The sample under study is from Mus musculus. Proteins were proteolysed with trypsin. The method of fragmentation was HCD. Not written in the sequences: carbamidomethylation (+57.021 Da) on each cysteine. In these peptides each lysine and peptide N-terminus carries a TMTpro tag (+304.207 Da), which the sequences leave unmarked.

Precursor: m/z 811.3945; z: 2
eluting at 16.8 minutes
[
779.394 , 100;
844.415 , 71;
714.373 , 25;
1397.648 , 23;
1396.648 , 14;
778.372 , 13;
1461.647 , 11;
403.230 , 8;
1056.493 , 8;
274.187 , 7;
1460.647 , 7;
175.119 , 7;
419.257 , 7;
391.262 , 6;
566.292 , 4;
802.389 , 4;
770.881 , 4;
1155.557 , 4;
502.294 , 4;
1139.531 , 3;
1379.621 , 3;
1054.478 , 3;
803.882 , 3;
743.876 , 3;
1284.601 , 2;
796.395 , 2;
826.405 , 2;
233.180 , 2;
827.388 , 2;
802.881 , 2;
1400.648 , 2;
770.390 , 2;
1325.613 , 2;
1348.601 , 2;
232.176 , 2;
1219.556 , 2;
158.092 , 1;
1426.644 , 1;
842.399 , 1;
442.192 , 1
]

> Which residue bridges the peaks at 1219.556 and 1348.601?
The spacing of 129.045 matches glutamate (E), whose residue mass is 129.043.

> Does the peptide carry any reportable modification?
Yes, namely oxidation on M2.

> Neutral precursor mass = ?
1620.774 Da [(m/z − 1.00728) × 2].

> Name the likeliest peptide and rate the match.
NM[Oxidation]PDPTQDEVR
Probability: 99%
Runners-up: none

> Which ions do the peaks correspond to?
- y1, 175.119
- y2, 274.187
- y3, 403.230
- y7, 844.415
- y9, 1056.493
- b1, 419.257
- b2, 566.292
- b4, 778.372
- b8, 1219.556
- b9, 1348.601
- y1-NH3, 158.092
- y7-H2O, 826.405
- y7-NH3, 827.388
- y10-CH4SO, 1139.531
- b2-CH4SO, 502.294
- b4-CH4SO, 714.373
- b8-CH4SO, 1155.557
- b9-CH4SO, 1284.601
- a1, 391.262
- precursor-CH4SO++, 779.394
- precursor-H2O++, 802.389
- precursor-NH3++, 802.881
- int DPTQ, 442.192

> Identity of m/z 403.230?
The peak at m/z 403.230 comes from y3, that is, the last 3 residues (EVR), charge 1+.